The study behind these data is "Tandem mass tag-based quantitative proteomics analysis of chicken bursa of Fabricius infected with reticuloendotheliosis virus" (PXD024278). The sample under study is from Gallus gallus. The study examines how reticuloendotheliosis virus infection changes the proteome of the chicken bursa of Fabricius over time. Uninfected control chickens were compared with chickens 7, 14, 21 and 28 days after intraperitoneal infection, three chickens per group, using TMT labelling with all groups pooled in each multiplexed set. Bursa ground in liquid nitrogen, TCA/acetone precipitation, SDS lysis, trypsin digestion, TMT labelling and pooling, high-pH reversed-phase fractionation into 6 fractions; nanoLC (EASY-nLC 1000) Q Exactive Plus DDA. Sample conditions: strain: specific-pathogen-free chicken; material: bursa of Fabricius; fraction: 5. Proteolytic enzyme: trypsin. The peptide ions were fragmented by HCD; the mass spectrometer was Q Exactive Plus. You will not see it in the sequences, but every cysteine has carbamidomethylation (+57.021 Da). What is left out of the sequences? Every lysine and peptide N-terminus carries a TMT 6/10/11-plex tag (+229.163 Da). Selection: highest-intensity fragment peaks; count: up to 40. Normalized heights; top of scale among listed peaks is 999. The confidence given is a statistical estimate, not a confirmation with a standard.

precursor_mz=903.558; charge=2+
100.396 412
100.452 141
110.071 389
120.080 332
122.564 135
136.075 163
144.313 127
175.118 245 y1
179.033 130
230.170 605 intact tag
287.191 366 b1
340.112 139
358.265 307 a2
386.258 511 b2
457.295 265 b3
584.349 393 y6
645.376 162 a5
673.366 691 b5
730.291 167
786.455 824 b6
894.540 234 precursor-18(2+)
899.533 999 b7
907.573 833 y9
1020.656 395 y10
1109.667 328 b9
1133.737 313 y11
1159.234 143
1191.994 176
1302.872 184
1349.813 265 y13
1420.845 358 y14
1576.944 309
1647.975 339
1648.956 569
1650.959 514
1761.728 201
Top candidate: GVASELLPLIGPALAR (very high, 99%)
Elemental formula: C80[13C]4H145N20[15N]O22
Calculated monoisotopic mass: 1805.0978 Da
Share of listed intensity explained: 64%
Bonds covered: 9 of 15
Source protein: Importin 4 (IPO4, A0A8V0XBM8)
Observed mass: 1805.101 Da
Stretches of unproven order: S4-E5, P8-L9, G11-A15